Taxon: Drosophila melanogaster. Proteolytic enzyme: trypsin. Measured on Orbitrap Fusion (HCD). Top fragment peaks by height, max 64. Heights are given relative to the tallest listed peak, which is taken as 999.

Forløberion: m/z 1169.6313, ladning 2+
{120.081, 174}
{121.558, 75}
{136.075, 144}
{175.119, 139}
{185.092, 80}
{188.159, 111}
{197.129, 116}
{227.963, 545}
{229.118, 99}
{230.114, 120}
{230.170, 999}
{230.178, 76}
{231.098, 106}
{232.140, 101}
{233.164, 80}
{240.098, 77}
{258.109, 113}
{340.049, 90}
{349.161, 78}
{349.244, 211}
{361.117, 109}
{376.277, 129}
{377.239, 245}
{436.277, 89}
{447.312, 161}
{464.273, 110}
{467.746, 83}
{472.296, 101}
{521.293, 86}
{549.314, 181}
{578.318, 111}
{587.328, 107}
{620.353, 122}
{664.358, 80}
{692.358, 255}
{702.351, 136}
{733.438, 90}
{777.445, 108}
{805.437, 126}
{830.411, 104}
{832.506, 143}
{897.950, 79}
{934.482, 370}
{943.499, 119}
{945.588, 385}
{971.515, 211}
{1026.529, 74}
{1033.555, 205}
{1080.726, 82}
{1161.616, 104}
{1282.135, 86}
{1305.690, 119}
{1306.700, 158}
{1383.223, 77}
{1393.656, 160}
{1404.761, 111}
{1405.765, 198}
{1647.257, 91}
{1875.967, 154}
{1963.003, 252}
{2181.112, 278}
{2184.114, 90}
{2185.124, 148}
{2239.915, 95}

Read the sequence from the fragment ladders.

The precursor m/z of 1169.6313 at charge 2+ translates to a neutral mass of 2337.248 Da.

The y series goes from the C-terminus, and its starting value is water plus a proton (19.018):
y1 175.119: +156.101 = R
y2 232.140: +57.021 = G
y? 549.314: +317.174 = a gap, not read here
y? 620.353: +71.039 = A
y? 733.438: +113.085 = L/I
y? 832.506: +99.068 = V
y? 945.588: +113.082 = L/I
y? 1305.690: +360.102 = a gap, not read here
y? 1404.761: +99.071 = V
End of the y ladder to MH+: 933.49 = a gap, not read here

In the b series, reading runs from the N-terminus and begins at a proton (1.007):
b1 377.239: +376.232 = F with the terminal +229.16
b2 464.273: +87.034 = S
b3 521.293: +57.020 = G
b4 578.318: +57.025 = G
b5 692.358: +114.040 = N
b6 805.437: +113.079 = L/I
b7 934.482: +129.045 = E
b8 1033.555: +99.073 = V
b? 1393.656: +360.101 = a gap, not read here

Result: (tmt)-FSGGNLEV[gap 360.101]LVLA[gap 317.174]GR, incomplete where a mass is shown. I and L are not distinguished.

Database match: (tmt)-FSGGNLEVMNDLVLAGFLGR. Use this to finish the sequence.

360.101: MND, 360.110 by calculation
317.174: GFL, 317.174 by calculation
Total: 2337.235 Da calculated, 2337.248 Da from the precursor.

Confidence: 90%
Annotation: 175.119: y1, 232.140: y2, 549.314: y5, 620.353: y6, 733.438: y7, 832.506: y8, 945.588: y9, 1305.690: y12, 1404.761: y13, 377.239: b1, 464.273: b2, 521.293: b3, 578.318: b4, 692.358: b5, 805.437: b6, 934.482: b7, 1033.555: b8, 1393.656: b11, 349.244: a1, 436.277: a2, 664.358: a5, 777.445: a6, 361.117: internal-MND, 120.081: Imm-F, 230.170: intact tag, 1306.700: y12 isotope